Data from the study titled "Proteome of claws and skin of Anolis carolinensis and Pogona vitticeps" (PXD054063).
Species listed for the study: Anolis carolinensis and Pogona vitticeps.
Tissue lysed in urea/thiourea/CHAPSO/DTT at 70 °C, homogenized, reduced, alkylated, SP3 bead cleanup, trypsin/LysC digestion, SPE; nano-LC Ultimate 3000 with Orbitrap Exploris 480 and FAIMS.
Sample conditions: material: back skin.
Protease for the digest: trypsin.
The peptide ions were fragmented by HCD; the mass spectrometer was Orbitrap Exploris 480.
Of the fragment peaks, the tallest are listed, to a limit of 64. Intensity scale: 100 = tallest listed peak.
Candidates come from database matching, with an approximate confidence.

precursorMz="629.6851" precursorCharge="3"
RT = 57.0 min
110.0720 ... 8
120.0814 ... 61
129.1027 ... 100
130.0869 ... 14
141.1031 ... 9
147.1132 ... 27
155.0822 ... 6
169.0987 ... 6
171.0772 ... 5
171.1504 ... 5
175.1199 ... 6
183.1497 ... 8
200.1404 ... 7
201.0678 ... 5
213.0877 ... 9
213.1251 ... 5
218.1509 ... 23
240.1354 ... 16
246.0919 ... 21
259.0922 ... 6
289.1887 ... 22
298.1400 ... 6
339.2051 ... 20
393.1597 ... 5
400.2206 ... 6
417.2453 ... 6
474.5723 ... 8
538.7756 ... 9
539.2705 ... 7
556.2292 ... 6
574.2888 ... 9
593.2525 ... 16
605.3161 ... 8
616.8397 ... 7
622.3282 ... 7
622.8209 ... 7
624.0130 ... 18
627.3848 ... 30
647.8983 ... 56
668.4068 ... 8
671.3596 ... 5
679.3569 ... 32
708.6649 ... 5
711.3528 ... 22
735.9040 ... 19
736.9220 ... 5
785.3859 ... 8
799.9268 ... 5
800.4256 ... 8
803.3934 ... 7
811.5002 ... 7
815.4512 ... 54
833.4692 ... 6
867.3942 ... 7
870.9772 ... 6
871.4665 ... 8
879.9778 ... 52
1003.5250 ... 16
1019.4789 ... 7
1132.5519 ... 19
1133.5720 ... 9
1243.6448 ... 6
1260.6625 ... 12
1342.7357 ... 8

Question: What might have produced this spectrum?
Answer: {"KEGYDLRVDAIPIQAAK": "secure, 99%"}

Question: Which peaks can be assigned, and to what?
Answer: [(129.1027, "y1-H2O"), (130.0869, "y1-NH3"), (147.1132, "y1"), (200.1404, "y2-H2O"), (218.1509, "y2"), (240.1354, "b2-H2O"), (289.1887, "y3"), (298.1400, "b3-NH3"), (339.2051, "int(PIQ)"), (400.2206, "y4-NH3"), (417.2453, "y4"), (538.7756, "b9 2+"), (574.2888, "b10 2+"), (593.2525, "b5"), (622.3282, "b11-NH3 2+"), (624.0130, "p-NH3 3+"), (627.3848, "y6"), (647.8983, "y12 2+"), (679.3569, "b12 2+"), (735.9040, "b13 2+"), (799.9268, "b14 2+"), (800.4256, "b14 2+ iso1"), (811.5002, "y8"), (815.4512, "y15 2+"), (870.9772, "b16 2+"), (871.4665, "y16-NH3 2+"), (879.9778, "y16 2+"), (1243.6448, "b11-NH3"), (1260.6625, "b11")]

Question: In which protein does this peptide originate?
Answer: Nebulin (NEB, A0A803TGR0, Anolis carolinensis), residues 3251 to 3267.

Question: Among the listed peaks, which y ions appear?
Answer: y1, y2, y3, y4, y6, y8, y12, y15 and y16.

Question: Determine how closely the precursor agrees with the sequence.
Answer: The error is +3.9 ppm relative to the theoretical m/z of 629.6827.

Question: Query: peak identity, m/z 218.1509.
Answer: m/z 218.1509 corresponds to y2, i.e. the last 2 residues (AK), charge 1+.